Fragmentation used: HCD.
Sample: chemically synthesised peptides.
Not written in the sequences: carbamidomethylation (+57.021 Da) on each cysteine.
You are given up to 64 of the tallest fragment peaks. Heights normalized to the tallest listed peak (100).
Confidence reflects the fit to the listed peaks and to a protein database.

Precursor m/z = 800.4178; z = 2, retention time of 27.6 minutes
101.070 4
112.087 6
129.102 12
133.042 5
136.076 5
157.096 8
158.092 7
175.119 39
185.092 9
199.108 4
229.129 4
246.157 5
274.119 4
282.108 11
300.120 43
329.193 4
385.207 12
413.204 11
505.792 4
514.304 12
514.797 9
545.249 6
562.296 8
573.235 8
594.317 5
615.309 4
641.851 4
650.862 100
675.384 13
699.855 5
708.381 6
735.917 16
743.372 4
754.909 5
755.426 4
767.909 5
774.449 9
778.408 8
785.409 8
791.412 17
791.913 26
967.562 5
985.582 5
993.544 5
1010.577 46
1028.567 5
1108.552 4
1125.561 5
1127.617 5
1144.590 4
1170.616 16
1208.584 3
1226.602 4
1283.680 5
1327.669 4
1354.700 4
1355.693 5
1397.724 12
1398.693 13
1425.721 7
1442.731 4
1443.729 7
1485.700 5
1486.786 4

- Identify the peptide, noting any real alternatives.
  PSDLCPRVLSTQAR
Match confidence: 0.99
Could also be: none found

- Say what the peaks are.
  101.070 (Q immonium), 112.087 (R-NH3 immonium), 133.042 (C(cam) immonium), 157.096 (a2), 158.092 (y1-NH3), 175.119 (y1), 185.092 (b2), 229.129 (y2-NH3), 246.157 (y2), 282.108 (b3-H2O), 300.120 (b3), 385.207 (a4), 413.204 (b4), 505.792 (y9-NH3++), 514.304 (y9++), 562.296 (y5), 573.235 (b5), 594.317 (y10++), 641.851 (y11-H2O++), 650.862 (y11++), 675.384 (y6), 699.855 (y12-NH3++), 708.381 (y12++), 743.372 (y13-NH3++), 774.449 (y7), 791.412 (parent-H2O++), 791.913 (parent-NH3++), 1010.577 (y9-NH3), 1108.552 (b10-NH3), 1170.616 (y10-NH3), 1283.680 (y11-NH3), 1397.724 (y12-H2O), 1425.721 (b13)

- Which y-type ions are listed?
  y1, y2, y5, y6, y7, y9, y10, y11 and y12.

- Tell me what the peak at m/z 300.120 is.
  mz=300.120; ion=b3; description=the first 3 residues (PSD), charge 1+

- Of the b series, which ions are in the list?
  b2, b3, b4, b5 and b13.

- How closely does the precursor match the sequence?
  Since the calculated m/z is 800.4172, the error works out to +0.7 ppm.